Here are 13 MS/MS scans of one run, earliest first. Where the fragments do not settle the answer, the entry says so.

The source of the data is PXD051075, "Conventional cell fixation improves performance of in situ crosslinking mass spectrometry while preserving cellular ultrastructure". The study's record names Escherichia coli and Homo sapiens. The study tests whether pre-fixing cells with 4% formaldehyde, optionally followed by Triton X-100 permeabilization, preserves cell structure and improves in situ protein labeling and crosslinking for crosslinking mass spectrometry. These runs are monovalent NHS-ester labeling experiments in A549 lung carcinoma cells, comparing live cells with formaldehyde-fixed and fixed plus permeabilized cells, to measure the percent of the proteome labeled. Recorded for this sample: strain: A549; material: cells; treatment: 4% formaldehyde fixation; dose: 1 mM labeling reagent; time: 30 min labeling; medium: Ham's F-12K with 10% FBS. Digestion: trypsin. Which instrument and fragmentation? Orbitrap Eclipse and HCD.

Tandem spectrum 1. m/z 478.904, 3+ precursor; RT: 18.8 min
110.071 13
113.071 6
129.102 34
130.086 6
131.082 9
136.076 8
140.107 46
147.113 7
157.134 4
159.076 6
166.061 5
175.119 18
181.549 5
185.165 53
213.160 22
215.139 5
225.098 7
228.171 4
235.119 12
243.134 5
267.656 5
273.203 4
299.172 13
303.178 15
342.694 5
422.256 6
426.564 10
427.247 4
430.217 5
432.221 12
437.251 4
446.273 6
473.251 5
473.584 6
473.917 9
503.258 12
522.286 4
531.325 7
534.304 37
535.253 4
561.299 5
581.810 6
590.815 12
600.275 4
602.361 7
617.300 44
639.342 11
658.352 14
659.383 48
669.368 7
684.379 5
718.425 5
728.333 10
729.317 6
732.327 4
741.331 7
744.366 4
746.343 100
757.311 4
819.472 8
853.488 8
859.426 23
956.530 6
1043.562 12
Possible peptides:
- KADGYNQPDSK[Propionyl]R: toss-up, 40%
Annotation: 136.076 is Y immonium, 175.119 is y1, 446.273 is y3, 535.253 is b5, 561.299 is y4, 658.352 is y5

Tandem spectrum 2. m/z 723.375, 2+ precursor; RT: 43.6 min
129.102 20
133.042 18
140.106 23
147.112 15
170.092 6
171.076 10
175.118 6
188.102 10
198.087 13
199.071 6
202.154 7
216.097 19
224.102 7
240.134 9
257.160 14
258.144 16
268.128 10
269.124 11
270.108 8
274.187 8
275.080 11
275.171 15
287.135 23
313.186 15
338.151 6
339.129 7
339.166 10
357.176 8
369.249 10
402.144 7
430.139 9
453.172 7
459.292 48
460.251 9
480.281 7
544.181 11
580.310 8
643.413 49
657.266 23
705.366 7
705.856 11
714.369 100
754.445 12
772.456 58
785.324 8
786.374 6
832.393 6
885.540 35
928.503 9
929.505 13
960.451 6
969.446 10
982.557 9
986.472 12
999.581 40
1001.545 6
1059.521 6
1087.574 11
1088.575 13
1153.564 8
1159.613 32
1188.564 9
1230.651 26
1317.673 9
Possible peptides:
- QSAC[Carbamidomethyl]NLEK[Propionyl]K[Propionyl]QK: very likely, 90%
Annotation: 129.102 is y1-H2O, 133.042 is C(cam) immonium, 147.112 is y1, 188.102 is a2, 198.087 is b2-H2O, 199.071 is b2-NH3, 216.097 is b2, 257.160 is y2-H2O, 258.144 is y2-NH3, 269.124 is b3-H2O, 270.108 is b3-NH3, 275.080 is int. C[Carbamidomethyl]N, 275.171 is y2, 287.135 is b3, 313.186 is int. K[Propionyl]Q, 339.166 is int. NLE-H2O, 357.176 is int. NLE, 369.249 is int. K[Propionyl]K[Propionyl], 430.139 is b4-NH3, 459.292 is y3, 544.181 is b5-NH3, 580.310 is y8²⁺, 643.413 is y4, 657.266 is b6-NH3, 714.369 is precursor-H2O²⁺, 754.445 is y5-H2O, 772.456 is y5, 785.324 is b7-H2O, 885.540 is y6, 969.446 is b8-H2O, 982.557 is y7-NH3, 999.581 is y7, 1153.564 is b9-H2O, 1159.613 is y8, 1230.651 is y9, 1317.673 is y10

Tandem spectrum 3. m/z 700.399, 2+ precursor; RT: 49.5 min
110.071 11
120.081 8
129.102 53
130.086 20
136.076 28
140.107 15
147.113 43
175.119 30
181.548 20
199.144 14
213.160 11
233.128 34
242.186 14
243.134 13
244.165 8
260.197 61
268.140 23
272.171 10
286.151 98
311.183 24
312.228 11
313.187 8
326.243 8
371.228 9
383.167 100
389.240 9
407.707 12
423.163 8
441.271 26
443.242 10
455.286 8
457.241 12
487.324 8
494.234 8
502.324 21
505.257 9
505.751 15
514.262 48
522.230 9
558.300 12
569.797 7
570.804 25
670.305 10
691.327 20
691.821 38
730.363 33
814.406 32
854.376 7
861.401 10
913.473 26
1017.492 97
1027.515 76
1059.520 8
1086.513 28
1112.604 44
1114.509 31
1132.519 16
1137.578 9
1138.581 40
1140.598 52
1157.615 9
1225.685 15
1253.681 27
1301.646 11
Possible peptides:
- SK[Propionyl]REQEVNILK: likely, 70%
Annotation: 129.102 is y1-H2O, 130.086 is y1-NH3, 147.113 is y1, 242.186 is y2-H2O, 244.165 is a2, 260.197 is y2, 407.707 is b6²⁺, 457.241 is b7²⁺, 487.324 is y4, 505.257 is b8-H2O²⁺, 505.751 is b8-NH3²⁺, 514.262 is b8²⁺, 570.804 is b9²⁺, 814.406 is b6, 913.473 is b7, 1027.515 is b8, 1112.604 is a9, 1140.598 is b9, 1225.685 is a10, 1253.681 is b10

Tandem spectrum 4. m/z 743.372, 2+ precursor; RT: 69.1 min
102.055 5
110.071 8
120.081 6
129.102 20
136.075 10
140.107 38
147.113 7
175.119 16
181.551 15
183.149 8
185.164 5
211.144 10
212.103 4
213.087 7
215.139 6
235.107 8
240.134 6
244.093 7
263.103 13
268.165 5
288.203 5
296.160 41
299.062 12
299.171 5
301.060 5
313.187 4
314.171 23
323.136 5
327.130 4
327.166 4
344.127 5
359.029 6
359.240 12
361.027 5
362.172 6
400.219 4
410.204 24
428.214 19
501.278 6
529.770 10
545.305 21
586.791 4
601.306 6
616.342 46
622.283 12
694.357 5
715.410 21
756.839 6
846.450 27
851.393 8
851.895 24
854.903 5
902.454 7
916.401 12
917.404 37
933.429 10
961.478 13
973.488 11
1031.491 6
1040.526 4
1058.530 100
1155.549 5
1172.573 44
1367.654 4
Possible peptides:
- EK[Propionyl]NPDMVAGEK[Propionyl]R: very likely, 90%
Annotation: 102.055 is a1, 175.119 is y1, 212.103 is int. NP, 213.087 is int. PD, 296.160 is b2-H2O, 299.171 is int. K[Propionyl]N, 314.171 is b2, 327.130 is int. NPD, 344.127 is int. PDM, 359.240 is y2, 400.219 is a3, 410.204 is b3-H2O, 428.214 is b3, 529.770 is y9²⁺, 545.305 is y4, 586.791 is y10²⁺, 616.342 is y5, 622.283 is b5-H2O, 715.410 is y6, 846.450 is y7, 961.478 is y8, 1040.526 is y9-H2O, 1058.530 is y9, 1155.549 is y10-NH3, 1172.573 is y10

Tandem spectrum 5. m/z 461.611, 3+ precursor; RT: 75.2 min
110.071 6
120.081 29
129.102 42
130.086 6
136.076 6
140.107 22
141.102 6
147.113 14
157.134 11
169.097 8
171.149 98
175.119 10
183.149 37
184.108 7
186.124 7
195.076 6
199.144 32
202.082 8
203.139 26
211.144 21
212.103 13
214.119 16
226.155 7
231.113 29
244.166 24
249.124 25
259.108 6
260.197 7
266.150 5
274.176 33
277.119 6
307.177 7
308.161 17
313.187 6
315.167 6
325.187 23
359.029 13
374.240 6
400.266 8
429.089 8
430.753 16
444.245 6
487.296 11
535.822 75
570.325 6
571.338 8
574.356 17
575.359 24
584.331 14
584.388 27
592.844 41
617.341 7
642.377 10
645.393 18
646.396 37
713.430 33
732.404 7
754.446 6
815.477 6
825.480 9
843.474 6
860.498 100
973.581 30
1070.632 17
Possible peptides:
- VVNPLFEK[Propionyl]RPK: very likely, 90%
Annotation: 120.081 is F immonium, 129.102 is y1-H2O, 130.086 is y1-NH3, 147.113 is y1, 171.149 is a2, 183.149 is int. PL-CO, 184.108 is int. NP-CO, 186.124 is int. VN-CO, 199.144 is b2, 211.144 is int. PL, 212.103 is int. NP, 214.119 is int. VN, 226.155 is y2-H2O, 244.166 is y2, 249.124 is int. FE-CO, 259.108 is int. FE-H2O, 277.119 is int. FE, 313.187 is b3, 325.187 is int. NPL, 400.266 is y3, 430.753 is y6²⁺, 487.296 is y7²⁺, 535.822 is y8²⁺, 584.331 is y9-NH3²⁺, 584.388 is y4, 592.844 is y9²⁺, 617.341 is int. FEK[Propionyl]R, 642.377 is y10²⁺, 713.430 is y5, 843.474 is y6-NH3, 860.498 is y6, 973.581 is y7, 1070.632 is y8

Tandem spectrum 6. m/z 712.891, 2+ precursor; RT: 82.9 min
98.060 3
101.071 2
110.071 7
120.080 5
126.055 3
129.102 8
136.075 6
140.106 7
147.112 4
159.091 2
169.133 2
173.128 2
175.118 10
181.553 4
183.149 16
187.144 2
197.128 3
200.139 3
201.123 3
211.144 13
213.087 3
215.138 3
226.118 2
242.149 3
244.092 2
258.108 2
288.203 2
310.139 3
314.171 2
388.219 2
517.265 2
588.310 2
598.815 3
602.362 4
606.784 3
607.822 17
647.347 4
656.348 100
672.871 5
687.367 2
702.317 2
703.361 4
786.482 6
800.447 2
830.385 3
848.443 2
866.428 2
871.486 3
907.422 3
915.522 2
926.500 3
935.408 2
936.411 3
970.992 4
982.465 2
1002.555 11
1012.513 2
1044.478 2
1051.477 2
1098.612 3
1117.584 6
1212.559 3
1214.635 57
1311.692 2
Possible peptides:
- IPPDSEK[Propionyl]SNLIR: very likely, 90%
Annotation: 175.118 is y1, 183.149 is a2, 211.144 is b2, 213.087 is int. PD, 288.203 is y2, 310.139 is int. PPD, 314.171 is int. EK[Propionyl], 598.815 is y10-H2O²⁺, 602.362 is y5, 607.822 is y10²⁺, 647.347 is y11-H2O²⁺, 656.348 is y11²⁺, 786.482 is y6, 915.522 is y7, 1002.555 is y8, 1117.584 is y9, 1214.635 is y10, 1311.692 is y11

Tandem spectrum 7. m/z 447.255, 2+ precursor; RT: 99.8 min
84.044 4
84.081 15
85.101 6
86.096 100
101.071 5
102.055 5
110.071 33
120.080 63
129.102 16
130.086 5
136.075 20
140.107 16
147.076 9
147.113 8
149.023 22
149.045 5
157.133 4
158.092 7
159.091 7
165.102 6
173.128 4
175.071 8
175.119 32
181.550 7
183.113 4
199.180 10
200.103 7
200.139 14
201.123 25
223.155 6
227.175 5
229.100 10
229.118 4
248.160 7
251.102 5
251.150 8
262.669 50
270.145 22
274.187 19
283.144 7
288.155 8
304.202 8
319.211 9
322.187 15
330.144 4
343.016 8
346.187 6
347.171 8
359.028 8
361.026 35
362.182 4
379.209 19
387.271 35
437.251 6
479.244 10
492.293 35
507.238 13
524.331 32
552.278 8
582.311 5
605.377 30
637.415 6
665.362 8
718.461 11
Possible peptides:
- C[Pyro-carbamidomethyl]LLHIVR: likely, 75%
Annotation: 86.096 is L/I immonium, 110.071 is H immonium, 158.092 is y1-NH3, 175.119 is y1, 229.100 is a2, 262.669 is y4²⁺, 274.187 is y2, 319.211 is y5²⁺, 387.271 is y3, 479.244 is a4, 507.238 is b4, 524.331 is y4, 637.415 is y5

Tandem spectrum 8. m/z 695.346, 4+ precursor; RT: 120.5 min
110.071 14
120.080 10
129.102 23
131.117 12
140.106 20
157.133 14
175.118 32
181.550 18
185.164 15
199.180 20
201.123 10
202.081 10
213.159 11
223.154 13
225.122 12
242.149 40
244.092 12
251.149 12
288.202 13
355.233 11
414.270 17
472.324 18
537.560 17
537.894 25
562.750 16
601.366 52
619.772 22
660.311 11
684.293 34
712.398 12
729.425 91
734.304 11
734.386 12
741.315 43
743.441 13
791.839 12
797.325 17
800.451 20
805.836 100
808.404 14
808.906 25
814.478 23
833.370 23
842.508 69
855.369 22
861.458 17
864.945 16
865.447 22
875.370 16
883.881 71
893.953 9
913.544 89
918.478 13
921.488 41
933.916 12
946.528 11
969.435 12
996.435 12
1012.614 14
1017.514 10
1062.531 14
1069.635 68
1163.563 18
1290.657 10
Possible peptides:
- HIDC[Carbamidomethyl]AHVYQNENEVGVAIQEK[Propionyl]LR: very likely, 90%
Annotation: 110.071 is H immonium, 175.118 is y1, 223.154 is a2, 242.149 is int. IQ, 244.092 is int. NE, 251.149 is b2, 288.202 is y2, 472.324 is y3, 537.560 is b13³⁺, 537.894 is b13³⁺ M+1, 562.750 is b9²⁺, 601.366 is y4, 619.772 is b10²⁺, 684.293 is b11²⁺, 712.398 is y5-NH3, 729.425 is y5, 734.304 is b6, 741.315 is b12²⁺, 797.325 is b13-NH3²⁺, 805.836 is b13²⁺, 833.370 is b7, 842.508 is y6, 855.369 is b14²⁺, 875.370 is b15-NH3²⁺, 883.881 is b15²⁺, 913.544 is y7, 996.435 is b8, 1012.614 is y8, 1069.635 is y9

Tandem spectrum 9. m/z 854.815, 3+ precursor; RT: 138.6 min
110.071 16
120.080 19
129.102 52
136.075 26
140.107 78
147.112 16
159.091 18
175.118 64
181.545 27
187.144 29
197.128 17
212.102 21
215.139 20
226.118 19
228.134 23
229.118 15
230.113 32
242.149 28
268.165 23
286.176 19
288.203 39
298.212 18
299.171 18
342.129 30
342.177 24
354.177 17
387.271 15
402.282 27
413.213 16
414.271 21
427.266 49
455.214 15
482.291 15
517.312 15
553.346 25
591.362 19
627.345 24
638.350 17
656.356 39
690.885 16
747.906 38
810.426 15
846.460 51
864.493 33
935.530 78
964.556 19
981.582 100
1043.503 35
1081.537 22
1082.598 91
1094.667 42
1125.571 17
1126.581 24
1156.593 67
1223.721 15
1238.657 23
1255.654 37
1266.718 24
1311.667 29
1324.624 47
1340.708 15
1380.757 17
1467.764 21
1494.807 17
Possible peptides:
- GTAEK[Propionyl]LKPEDITQIQPQQLVLR isolated at M+1: long shot, 35%
Annotation: 175.118 is y1, 212.102 is b3-H2O, 230.113 is b3, 288.203 is y2, 342.129 is int. PED, 354.177 is int. QPQ, 387.271 is y3, 427.266 is y7²⁺, 455.214 is int. PEDI, 638.350 is b6-H2O, 656.356 is b6, 964.556 is y8-NH3, 981.582 is y8, 1094.667 is y9, 1125.571 is b10, 1126.581 is b10 M+1, 1238.657 is b11, 1467.764 is b13

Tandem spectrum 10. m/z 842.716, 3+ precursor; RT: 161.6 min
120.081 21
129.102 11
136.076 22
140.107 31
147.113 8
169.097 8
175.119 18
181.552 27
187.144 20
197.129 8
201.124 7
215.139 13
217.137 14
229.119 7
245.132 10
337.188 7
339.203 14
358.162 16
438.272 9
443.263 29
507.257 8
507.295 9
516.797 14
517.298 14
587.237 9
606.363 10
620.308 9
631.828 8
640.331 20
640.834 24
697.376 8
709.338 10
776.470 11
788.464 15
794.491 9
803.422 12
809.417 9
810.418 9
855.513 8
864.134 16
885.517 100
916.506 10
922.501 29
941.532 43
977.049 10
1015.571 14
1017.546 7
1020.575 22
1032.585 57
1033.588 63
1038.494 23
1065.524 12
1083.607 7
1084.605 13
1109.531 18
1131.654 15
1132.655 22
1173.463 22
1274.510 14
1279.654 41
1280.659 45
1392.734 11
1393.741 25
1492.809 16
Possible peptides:
- QFSQYIK[Propionyl]NSVTPDMMEEMYK isolated at M+1: long shot, 35%
Annotation: 120.081 is F immonium, 129.102 is y1-H2O, 136.076 is Y immonium, 147.113 is y1, 587.237 is y9²⁺, 1173.463 is y9, 1274.510 is y10

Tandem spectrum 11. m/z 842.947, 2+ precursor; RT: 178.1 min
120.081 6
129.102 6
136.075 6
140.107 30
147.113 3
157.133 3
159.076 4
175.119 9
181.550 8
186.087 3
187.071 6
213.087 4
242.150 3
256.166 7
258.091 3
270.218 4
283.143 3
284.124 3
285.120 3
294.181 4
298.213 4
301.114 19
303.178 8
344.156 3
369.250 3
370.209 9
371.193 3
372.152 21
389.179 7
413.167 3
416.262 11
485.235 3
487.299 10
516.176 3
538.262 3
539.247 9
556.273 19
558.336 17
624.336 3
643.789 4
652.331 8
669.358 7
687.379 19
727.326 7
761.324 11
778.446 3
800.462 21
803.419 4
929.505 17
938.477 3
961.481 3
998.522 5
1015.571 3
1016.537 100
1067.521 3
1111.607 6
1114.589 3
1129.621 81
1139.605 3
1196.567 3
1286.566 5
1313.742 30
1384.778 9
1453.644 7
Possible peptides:
- DANAK[Propionyl]LSELEAALQR: very likely, 90%
Annotation: 159.076 is a2, 175.119 is y1, 186.087 is int. AN, 187.071 is b2, 242.150 is int. LQ, 256.166 is int. AK[Propionyl], 270.218 is int. K[Propionyl]L-CO, 298.213 is int. K[Propionyl]L, 301.114 is b3, 303.178 is y2, 344.156 is a4, 369.250 is int. AK[Propionyl]L, 370.209 is int. NAK[Propionyl], 372.152 is b4, 416.262 is y3, 487.299 is y4, 538.262 is b5-H2O, 539.247 is b5-NH3, 556.273 is b5, 558.336 is y5, 652.331 is b6-NH3, 669.358 is b6, 687.379 is y6, 800.462 is y7, 929.505 is y8, 998.522 is b9, 1016.537 is y9, 1111.607 is y10-H2O, 1129.621 is y10, 1313.742 is y11, 1384.778 is y12

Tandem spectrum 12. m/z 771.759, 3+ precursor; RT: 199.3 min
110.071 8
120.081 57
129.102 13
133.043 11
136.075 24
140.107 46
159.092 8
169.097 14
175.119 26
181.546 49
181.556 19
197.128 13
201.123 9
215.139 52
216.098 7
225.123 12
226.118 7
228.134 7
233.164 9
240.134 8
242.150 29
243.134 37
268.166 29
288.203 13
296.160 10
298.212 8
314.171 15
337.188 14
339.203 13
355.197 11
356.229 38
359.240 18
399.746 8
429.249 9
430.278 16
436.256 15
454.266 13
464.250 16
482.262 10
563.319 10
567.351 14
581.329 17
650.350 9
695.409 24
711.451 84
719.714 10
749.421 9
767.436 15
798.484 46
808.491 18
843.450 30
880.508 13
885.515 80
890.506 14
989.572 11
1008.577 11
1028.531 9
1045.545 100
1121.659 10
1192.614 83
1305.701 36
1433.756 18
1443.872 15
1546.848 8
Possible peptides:
- ELAPAVSVLQLFC[Carbamidomethyl]SSPK[Propionyl]AALR: very likely, 90%
Annotation: 120.081 is F immonium, 133.043 is C(cam) immonium, 169.097 is int. AP, 175.119 is y1, 215.139 is a2, 225.123 is b2-H2O, 240.134 is int. APA, 242.150 is int. LQ, 243.134 is b2, 268.166 is int. PAV, 288.203 is y2, 296.160 is b3-H2O, 314.171 is b3, 339.203 is int. APAV, 355.197 is int. PAVS, 356.229 is y6²⁺, 359.240 is y3, 399.746 is y7²⁺, 430.278 is y4, 454.266 is a5, 464.250 is b5-H2O, 482.262 is b5, 563.319 is b6-H2O, 567.351 is int. PAVSVL, 581.329 is b6, 650.350 is b7-H2O, 711.451 is y6, 749.421 is b8-H2O, 767.436 is b8, 798.484 is y7, 880.508 is b9, 885.515 is y8, 1008.577 is b10, 1045.545 is y9, 1121.659 is b11, 1192.614 is y10, 1305.701 is y11, 1433.756 is y12, 1546.848 is y13

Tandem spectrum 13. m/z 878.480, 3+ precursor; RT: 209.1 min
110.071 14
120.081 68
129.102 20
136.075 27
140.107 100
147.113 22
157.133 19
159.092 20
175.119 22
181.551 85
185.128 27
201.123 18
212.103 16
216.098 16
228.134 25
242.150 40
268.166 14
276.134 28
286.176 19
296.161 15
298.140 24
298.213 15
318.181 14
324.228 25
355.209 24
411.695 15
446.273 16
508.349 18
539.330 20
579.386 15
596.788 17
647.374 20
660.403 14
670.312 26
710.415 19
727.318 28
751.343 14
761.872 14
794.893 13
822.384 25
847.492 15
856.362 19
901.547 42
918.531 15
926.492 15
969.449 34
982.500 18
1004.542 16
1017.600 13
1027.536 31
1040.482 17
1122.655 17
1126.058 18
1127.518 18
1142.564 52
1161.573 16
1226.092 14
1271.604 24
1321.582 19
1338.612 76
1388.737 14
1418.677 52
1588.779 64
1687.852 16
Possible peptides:
- ALAPLLLAFVTK[Propionyl]PNSALESC[Carbamidomethyl]SFAR isolated at M+1: toss-up, 40%
Annotation: 120.081 is F immonium, 157.133 is a2, 175.119 is y1, 185.128 is b2, 298.213 is int. LLA, 318.181 is int. AFV, 324.228 is int. PLL, 508.349 is int. PLLLA, 579.386 is b6, 727.318 is y6, 761.872 is y13²⁺, 856.362 is y7, 969.449 is y8, 1040.482 is y9, 1127.518 is y10, 1321.582 is y12-NH3, 1338.612 is y12